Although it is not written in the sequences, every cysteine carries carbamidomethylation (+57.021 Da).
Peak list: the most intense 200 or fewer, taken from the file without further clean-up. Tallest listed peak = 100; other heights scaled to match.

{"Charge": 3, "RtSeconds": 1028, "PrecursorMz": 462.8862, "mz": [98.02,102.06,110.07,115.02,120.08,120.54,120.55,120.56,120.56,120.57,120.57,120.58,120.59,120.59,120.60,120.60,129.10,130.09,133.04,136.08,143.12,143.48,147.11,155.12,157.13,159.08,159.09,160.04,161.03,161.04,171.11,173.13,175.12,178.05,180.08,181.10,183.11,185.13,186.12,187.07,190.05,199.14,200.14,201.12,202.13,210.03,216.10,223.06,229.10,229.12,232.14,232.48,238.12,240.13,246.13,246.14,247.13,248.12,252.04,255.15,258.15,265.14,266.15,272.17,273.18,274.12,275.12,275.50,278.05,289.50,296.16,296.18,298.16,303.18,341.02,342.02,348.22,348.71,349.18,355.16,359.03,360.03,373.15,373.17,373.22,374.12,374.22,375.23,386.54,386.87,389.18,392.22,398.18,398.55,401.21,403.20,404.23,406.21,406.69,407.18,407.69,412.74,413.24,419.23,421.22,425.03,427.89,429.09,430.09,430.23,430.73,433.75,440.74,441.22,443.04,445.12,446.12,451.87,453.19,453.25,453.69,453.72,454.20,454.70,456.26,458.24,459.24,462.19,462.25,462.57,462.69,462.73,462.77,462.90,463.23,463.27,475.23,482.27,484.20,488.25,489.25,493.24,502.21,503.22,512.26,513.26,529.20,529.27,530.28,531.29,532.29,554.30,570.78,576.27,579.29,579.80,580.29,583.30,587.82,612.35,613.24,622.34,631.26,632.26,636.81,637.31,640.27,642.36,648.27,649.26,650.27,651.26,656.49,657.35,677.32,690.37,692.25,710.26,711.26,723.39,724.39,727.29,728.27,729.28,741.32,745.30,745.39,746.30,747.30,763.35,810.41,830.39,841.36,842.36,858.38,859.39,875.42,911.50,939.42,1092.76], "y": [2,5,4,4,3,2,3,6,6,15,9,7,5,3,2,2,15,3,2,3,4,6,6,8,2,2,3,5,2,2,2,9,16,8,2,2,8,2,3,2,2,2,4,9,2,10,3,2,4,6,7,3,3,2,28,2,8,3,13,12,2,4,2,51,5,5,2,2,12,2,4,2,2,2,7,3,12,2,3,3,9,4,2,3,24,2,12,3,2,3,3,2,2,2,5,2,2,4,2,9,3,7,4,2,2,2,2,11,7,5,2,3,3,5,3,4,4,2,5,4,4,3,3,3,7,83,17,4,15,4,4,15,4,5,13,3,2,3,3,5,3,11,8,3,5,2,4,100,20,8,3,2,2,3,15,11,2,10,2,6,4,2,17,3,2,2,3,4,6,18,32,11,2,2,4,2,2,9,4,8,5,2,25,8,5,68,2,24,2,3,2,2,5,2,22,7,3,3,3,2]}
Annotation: 529.27 is y5, 458.24 is y4, 745.30 is b6, 272.17 is y2, 728.27 is b6-NH3, 746.30 is b6 isotope, 858.38 is b7, 530.28 is y5 isotope, 631.26 is b5, 459.24 is y4 isotope, 175.12 is y1, 255.15 is y2-NH3, 729.28 is b6-NH3 isotope, 502.21 is b4, 859.39 is b7 isotope, 401.21 is y3, 102.06 is imm. E, 841.36 is b7-NH3, 273.18 is y2 isotope, 642.36 is y6, 613.24 is b5-H2O, 265.14 is y5++, 484.20 is b4-H2O, 632.26 is b5 isotope, 355.16 is b3-H2O, 373.17 is b3, 503.22 is b4 isotope, 727.29 is b6-H2O, 240.13 is b2-H2O, 373.15 is b6++, 258.15 is b2, 374.12 is internal EDE, 159.08 is internal GE-CO, 842.36 is b7-NH3 isotope, 830.39 is a7, 157.13 is internal IA-CO, 187.07 is internal GE, 185.13 is internal IA
Suggested sequence: KEDEENIAGEPR
Confidence in the match: 99%
PTMs: none
Elemental formula: C56H91N17O24
Theoretical neutral mass: 1385.6423 Da
Mass error: -4.0 ppm
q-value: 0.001
From protein: Condensin complex subunit dpy-26 (dpy-26, G5EGE9)
Cleavage: one end was not made by the enzyme
Order not fixed by the main ion series: K1-E2

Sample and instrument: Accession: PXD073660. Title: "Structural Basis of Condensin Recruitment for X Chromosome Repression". The sample was prepared from Caenorhabditis elegans. Conditions of this sample: treatment: BS3 cross-linking; dose: 0.5 mM BS3; extract: in-gel trypsin digest of cross-linked bands. Protease: trypsin. Source instrument: Orbitrap Ascend.